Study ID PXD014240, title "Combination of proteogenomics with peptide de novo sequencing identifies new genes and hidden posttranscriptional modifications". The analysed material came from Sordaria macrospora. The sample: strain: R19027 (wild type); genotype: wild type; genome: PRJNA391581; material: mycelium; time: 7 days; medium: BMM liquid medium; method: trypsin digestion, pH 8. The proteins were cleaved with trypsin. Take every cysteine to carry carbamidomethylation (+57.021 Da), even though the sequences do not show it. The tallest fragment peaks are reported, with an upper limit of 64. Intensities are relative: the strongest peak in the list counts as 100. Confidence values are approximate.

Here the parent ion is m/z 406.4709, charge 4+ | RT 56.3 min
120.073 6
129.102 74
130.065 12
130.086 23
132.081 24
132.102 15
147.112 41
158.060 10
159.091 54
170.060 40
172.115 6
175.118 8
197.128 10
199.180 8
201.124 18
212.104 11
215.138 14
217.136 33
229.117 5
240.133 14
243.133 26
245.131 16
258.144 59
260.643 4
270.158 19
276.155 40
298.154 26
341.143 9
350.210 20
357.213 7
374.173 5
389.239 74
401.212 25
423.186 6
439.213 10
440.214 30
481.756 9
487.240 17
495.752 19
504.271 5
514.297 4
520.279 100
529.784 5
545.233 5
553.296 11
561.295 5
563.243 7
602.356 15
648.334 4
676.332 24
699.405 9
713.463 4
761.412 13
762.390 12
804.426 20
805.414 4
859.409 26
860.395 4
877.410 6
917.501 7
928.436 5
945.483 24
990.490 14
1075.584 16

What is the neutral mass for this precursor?
Subtract 1.00728 from the m/z and multiply the result by 4: 1621.854 Da.

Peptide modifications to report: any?
No, nothing to report.

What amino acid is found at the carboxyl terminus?
That is lysine (K).

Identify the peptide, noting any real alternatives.
WKDGFKDLIMLEK - very high

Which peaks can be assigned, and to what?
{"y4": 520.279, "y3": 389.239, "y1-H2O": 129.102, "y2-H2O": 258.144, "immonium W": 159.091, "y1": 147.112, "y2": 276.155, "internal IM-CO": 217.136, "b2-NH3": 298.154, "b7-H2O": 859.409, "internal LE": 243.133, "y1-NH3": 130.086, "b8++": 495.752, "internal DL-CO": 201.124, "b8-NH3++": 487.240, "internal IM": 245.131, "internal LE-CO": 215.138, "b6": 762.390, "b7++": 439.213, "internal KDL": 357.213, "b7": 877.410, "internal MLE": 374.173, "internal DL": 229.117, "y4++": 260.643, "b7-NH3": 860.395}

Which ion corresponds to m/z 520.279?
Ion y4 is the peak at m/z 520.279: the last 4 residues (MLEK), charge 1+.

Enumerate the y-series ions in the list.
y1, y2, y3 and y4.